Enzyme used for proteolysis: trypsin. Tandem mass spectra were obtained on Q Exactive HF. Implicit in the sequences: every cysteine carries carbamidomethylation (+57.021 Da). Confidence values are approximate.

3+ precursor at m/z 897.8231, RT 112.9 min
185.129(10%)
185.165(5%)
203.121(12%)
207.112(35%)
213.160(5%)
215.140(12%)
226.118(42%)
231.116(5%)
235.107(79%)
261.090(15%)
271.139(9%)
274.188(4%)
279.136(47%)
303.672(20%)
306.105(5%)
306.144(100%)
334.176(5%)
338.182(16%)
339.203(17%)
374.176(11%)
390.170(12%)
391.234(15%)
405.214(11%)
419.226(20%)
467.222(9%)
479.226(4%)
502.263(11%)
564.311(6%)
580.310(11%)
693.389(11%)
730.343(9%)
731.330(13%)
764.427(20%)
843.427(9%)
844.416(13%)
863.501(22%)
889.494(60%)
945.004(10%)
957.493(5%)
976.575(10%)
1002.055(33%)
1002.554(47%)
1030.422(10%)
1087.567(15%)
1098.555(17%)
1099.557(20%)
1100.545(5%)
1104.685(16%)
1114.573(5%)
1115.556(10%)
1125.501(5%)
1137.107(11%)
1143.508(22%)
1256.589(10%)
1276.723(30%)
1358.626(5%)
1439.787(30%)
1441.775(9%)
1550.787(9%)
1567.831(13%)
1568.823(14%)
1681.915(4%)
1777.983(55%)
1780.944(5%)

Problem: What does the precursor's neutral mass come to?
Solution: 2690.447 Da, where the mass equals 3 times (m/z − 1.00728).

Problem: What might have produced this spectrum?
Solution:
1. AYAIVGNPQPIQYGDKIVALIEYR: high

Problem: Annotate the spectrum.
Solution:
- internal-AI, 185.13
- internal-IV-CO, 185.17
- a(2), 207.11
- internal-IV, 213.16
- internal-PQ, 226.12
- b(2), 235.11
- internal-VGN, 271.14
- b(3), 306.14
- y(2), 338.18
- internal-QPI, 339.20
- a(4), 391.23
- internal-IQY, 405.21
- b(4), 419.23
- y(3), 467.22
- internal-PIQY, 502.26
- internal-PQPIQ, 564.31
- y(4), 580.31
- y(5), 693.39
- y(6), 764.43
- y(7), 863.50
- y(15)^2+, 889.49
- y(16)-NH3^2+, 945.00
- y(8), 976.58
- y(17)^2+, 1002.06
- y(17)^2+ iso1, 1002.55
- y(19)^2+, 1087.57
- y(9), 1104.69
- y(20)^2+, 1137.11
- y(11), 1276.72
- y(12), 1439.79
- y(13), 1567.83
- y(13) iso1, 1568.82
- y(15), 1777.98